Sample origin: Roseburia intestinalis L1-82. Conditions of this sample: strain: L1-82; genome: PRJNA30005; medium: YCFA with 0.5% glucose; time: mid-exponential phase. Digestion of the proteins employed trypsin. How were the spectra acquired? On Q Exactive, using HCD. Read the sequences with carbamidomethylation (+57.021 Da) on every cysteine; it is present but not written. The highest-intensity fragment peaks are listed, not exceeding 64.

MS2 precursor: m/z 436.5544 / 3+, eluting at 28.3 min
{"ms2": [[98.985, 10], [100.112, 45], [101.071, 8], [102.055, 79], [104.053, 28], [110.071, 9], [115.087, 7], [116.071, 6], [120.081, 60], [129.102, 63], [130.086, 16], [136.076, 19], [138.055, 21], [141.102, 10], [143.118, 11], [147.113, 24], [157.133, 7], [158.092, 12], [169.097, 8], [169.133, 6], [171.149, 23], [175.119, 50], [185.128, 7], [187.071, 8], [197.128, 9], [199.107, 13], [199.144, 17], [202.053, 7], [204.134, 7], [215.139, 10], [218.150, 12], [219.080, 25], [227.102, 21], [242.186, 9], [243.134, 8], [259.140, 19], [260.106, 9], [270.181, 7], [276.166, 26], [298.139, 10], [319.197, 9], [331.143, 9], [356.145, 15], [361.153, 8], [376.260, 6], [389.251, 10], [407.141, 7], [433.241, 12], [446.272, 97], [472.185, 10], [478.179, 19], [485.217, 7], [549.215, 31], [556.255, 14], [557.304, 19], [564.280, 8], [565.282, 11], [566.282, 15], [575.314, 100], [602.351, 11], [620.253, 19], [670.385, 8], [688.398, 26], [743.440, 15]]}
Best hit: AM(+15.99)MQAAIEGLTR
Conf.: 98%
Modified residues: oxidation on M2
Molecular formula: C53H94N16O18S2
Mass error: +3.1 ppm
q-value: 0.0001
Taxon: Roseburia intestinalis
Stretches of unproven order: A1-M2, M3-Q4
Annotated peaks: y1 at 175.12, y2 at 276.17, y3 at 389.25, y4 at 446.27, y5 at 575.31, y6 at 688.40, b2 at 219.08, b4 at 478.18, b5 at 549.22, b6 at 620.25, y1-NH3 at 158.09, y2-NH3 at 259.14, y5-H2O at 557.30, y6-H2O at 670.39, b5-CH4SO at 485.22, b6-CH4SO at 556.26, int(MQA) at 331.14, int(M(+15.99)MQ) at 407.14, immonium Q at 101.07, immonium E at 102.06, immonium M at 104.05